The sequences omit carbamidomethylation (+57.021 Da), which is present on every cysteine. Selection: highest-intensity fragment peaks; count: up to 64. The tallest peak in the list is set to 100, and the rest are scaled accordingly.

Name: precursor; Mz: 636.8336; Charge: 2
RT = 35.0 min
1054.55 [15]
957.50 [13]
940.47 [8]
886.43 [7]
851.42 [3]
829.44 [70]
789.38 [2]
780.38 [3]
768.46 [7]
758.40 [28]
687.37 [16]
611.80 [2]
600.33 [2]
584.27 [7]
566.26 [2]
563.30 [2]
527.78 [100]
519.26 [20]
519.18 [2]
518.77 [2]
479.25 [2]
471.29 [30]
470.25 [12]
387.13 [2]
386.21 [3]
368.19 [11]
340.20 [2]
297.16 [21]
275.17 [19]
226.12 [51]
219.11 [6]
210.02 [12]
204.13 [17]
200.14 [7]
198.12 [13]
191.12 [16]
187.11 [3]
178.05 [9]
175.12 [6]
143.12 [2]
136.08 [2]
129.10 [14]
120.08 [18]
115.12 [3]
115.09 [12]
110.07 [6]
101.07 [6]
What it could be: unidentified
Measured neutral mass: 1271.653 Da

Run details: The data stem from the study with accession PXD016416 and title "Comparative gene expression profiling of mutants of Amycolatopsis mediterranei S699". The sample is from Amycolatopsis mediterranei S699. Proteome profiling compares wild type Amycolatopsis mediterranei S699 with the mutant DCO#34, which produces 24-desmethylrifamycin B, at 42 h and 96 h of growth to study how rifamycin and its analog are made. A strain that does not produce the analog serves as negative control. The protease used was trypsin. Data acquired on Q Exactive.